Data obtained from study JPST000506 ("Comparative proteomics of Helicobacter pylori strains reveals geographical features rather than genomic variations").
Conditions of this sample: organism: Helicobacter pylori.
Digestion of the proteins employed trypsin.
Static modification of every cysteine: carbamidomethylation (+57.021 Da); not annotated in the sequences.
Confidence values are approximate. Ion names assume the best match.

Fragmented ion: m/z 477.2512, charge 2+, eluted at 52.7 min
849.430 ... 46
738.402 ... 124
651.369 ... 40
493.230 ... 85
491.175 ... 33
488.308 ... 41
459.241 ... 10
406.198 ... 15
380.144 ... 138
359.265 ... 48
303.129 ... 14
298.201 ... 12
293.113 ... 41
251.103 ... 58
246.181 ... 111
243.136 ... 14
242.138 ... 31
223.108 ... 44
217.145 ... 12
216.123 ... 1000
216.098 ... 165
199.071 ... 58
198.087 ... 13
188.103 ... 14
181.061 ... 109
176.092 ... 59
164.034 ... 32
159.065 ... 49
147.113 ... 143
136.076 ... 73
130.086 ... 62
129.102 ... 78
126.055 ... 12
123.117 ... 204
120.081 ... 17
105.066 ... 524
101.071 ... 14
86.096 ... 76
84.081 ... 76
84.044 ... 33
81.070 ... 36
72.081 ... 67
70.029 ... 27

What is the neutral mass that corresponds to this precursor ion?
Using (m/z − 1.00728) × 2, the mass is 952.488 Da.

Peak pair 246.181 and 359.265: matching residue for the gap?
Peak-to-peak difference 113.084; matches leucine or isoleucine (L/I), residue mass 113.084.

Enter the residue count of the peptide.
Number of residues: 8.

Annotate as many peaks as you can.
{"72.08": "Imm-V", "84.04": "Imm-E-H2O", "84.08": "Imm-K-NH3", "86.10": "Imm-L/I", "101.07": "Imm-Q", "129.10": "y1-H2O", "130.09": "y1-NH3", "136.08": "Imm-Y", "147.11": "y1", "188.10": "a2", "198.09": "b2-H2O", "199.07": "b2-NH3", "216.10": "b2", "246.18": "y2", "303.13": "b3", "359.27": "y3", "380.14": "internal SYE", "406.20": "internal YEL", "488.31": "y4", "493.23": "internal SYEL", "651.37": "y5", "738.40": "y6", "849.43": "y7-NH3"}

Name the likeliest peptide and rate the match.
SQSYELVK
How sure: almost certain, 99%

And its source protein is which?
Tryptophan--tRNA ligase (trpS, P56396, Helicobacter pylori), residues 58 to 65.

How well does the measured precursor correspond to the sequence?
Since the calculated m/z is 477.2506, the error works out to +1.3 ppm.

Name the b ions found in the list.
b2 and b3.